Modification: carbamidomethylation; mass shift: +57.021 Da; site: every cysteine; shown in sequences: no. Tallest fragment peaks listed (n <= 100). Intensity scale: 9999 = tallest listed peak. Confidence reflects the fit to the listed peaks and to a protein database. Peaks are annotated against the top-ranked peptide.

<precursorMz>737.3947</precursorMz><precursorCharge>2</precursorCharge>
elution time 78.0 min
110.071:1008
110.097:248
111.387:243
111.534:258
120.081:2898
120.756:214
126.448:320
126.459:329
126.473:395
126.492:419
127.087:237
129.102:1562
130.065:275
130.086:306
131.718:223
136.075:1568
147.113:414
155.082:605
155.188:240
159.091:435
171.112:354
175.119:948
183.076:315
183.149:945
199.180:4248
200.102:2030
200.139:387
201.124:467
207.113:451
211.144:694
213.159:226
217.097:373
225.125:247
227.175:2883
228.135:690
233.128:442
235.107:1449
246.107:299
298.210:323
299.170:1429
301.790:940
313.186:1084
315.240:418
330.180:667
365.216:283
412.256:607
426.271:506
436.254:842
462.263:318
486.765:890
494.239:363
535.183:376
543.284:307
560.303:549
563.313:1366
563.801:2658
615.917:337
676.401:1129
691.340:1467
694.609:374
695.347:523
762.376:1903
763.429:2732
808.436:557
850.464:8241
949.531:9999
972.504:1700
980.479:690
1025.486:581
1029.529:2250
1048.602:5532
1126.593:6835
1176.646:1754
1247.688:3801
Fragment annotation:
  147.113 y1 +K
  560.303 y5
  691.340 y6 +M
  762.376 y7 +A
  972.504 y9 +PL
  486.765 y9(2+)
  1029.529 y10 +G
  1126.593 y11 +P
  563.801 y11(2+)
  235.107 b2 +FS
  129.102 y1-H2O
  130.086 y1-NH3
  543.284 y5-NH3
  217.097 b2-H2O
  330.180 b3-H2O
  207.113 a2
  299.170 int. QIG
  365.216 int. IPGP
  436.254 int. PGPLA
  120.081 immonium F
Match: FSIPGPLAMQIGDK
P(correct): 0.99
Modified residues: none
Backbone bonds with an ion: 8 of 13
Protein: Uncharacterized protein (SMACR_07028, A0A8S8ZYH4)
Organism: Sordaria macrospora
Stretches of unproven order: F1-S2, P6-L7, Q10-D13
Likely co-fragmented peptide: LIAQVVSSITSSLR [z=2] - y1 175.119, b2 227.175, b3 298.210, b4 426.271, y4 462.263, y5 563.313, y6 676.401, y7 763.429, y8 850.464, y9 949.531, y10 1048.602, y12 1247.688

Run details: The sample was taken from Sordaria macrospora. The sample: strain: R19027 (wild type); genotype: wild type; genome: PRJNA391581; material: mycelium; time: 7 days; medium: BMM liquid medium; method: trypsin digestion, pH 8. Proteins were proteolysed with trypsin.